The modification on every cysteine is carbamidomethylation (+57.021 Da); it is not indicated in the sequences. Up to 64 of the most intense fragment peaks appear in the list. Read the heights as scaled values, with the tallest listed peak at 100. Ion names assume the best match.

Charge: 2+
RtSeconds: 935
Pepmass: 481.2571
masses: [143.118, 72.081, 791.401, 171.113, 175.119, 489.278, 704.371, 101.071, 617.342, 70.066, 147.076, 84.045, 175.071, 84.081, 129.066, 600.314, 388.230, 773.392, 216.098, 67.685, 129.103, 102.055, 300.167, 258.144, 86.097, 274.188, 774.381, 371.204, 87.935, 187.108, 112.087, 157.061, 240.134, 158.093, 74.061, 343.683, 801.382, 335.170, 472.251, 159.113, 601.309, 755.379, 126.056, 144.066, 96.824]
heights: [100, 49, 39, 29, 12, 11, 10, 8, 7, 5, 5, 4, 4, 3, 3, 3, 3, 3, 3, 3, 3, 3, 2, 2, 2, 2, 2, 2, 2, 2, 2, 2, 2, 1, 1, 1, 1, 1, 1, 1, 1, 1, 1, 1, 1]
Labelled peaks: 175.119 -> y1, 274.188 -> y2, 388.230 -> y3, 489.278 -> y4, 617.342 -> y5, 704.371 -> y6, 791.401 -> y7, 171.113 -> b2, 258.144 -> b3, 158.093 -> y1-NH3, 371.204 -> y3-NH3, 600.314 -> y5-NH3, 300.167 -> y5-H2O²⁺, 343.683 -> y6-H2O²⁺, 773.392 -> y7-H2O, 774.381 -> y7-NH3, 240.134 -> b3-H2O, 143.118 -> a2, 472.251 -> p-H2O²⁺, 147.076 -> int SS-CO, 157.061 -> int SS-H2O, 159.113 -> int VS-CO, 175.071 -> int SS, 187.108 -> int VS, 216.098 -> int SQ, 72.081 -> V immonium, 74.061 -> T immonium, 84.045 -> Q-NH3 immonium, 101.071 -> Q immonium, 112.087 -> R-NH3 immonium
Suggested sequence: AVSSQTNVR [99%]
Modifications: none
Chemical formula: C38H68N14O15
Explained intensity: 91%
Cleavages seen: 7 of 8
Species: Homo sapiens

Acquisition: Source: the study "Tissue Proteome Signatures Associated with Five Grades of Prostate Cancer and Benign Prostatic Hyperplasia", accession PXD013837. Sampled organism(s): Homo sapiens. Sample details: material: prostate tissue; clinical group: benign prostatic hyperplasia. Digestion: trypsin. The fragmentation method was HCD, and the measurements were made on Q Exactive.